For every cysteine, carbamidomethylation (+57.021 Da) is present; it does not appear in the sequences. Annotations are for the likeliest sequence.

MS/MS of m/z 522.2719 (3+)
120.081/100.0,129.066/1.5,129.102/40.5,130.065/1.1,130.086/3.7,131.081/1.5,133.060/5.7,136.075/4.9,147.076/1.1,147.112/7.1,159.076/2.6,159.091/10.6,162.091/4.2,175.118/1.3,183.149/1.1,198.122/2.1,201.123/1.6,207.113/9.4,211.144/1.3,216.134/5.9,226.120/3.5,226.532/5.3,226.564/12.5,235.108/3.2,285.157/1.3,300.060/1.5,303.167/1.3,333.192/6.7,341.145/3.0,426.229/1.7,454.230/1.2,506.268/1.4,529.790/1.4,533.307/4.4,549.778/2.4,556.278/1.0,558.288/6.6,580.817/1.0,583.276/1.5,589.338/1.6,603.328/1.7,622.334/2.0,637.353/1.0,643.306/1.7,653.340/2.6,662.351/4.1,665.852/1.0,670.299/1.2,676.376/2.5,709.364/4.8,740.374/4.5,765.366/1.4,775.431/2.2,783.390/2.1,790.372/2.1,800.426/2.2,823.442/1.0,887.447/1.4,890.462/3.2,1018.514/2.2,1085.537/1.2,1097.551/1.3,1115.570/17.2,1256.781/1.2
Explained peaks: 120.081: immonium F, 129.102: y1-18, 130.086: y1-17, 147.112: y1, 159.091: immonium W, 198.122: int PQ-28, 201.123: int SL, 207.113: a2, 216.134: int SK, 226.120: int PQ, 235.108: b2, 285.157: int SSK-18, 303.167: int SSK, 333.192: y2, 341.145: int PQD, 454.230: int PQDI, 533.307: y4, 549.778: y9-17(2+), 558.288: y9(2+), 622.334: y10(2+), 662.351: y5, 665.852: y11(2+), 670.299: int PQDIES, 709.364: y12(2+), 775.431: y6, 790.372: b7, 890.462: y7, 1018.514: y8, 1097.551: y9-18, 1115.570: y9
Suggested sequence: FSSKPQDIESLWK - 99%
Modified residues: none
Molecular formula: C72H109N17O22
Share of listed intensity explained: 76%
Protein: SMODS-associated and fused to various effectors domain-containing protein (Ferpe_1557, H9UDN1)
Taxon: Fervidobacterium pennivorans
Measured neutral mass: 1563.794 Da
Stretches of unproven order: S10-L11

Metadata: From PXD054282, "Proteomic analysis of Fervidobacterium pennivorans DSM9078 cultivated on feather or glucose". Species sampled: Fervidobacterium pennivorans DSM 9078. The sample: strain: DSM 9078; genome: CP003260. The protease here was trypsin. Instrument: Orbitrap Exploris 480.